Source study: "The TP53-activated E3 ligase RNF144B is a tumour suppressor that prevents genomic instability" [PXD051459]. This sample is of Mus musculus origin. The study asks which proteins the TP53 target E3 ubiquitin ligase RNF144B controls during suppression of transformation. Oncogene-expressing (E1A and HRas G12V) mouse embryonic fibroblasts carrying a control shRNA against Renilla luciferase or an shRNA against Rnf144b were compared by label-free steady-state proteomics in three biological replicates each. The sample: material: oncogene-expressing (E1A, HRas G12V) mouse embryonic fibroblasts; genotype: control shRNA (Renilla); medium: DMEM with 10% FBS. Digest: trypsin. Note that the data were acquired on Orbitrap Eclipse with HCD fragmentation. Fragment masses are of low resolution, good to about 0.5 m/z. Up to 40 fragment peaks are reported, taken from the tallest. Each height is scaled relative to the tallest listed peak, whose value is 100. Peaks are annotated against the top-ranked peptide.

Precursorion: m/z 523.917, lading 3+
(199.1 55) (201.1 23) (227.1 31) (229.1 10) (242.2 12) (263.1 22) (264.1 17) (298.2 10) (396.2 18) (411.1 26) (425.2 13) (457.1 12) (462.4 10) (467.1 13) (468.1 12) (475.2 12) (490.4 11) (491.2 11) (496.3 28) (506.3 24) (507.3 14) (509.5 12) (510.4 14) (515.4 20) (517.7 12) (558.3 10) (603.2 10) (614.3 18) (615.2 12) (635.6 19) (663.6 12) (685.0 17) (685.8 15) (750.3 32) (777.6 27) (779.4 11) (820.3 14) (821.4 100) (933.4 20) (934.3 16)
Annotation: 820.3 y8 | 506.3 b5 | 750.3 b7 | 821.4 b8 | 509.5 b10-18^2 | 411.1 b8^2 or y8^2
Leading candidate: ALPHSEDAITGDTDK (favoured, 80%)
Neutral mass: 1568.729 Da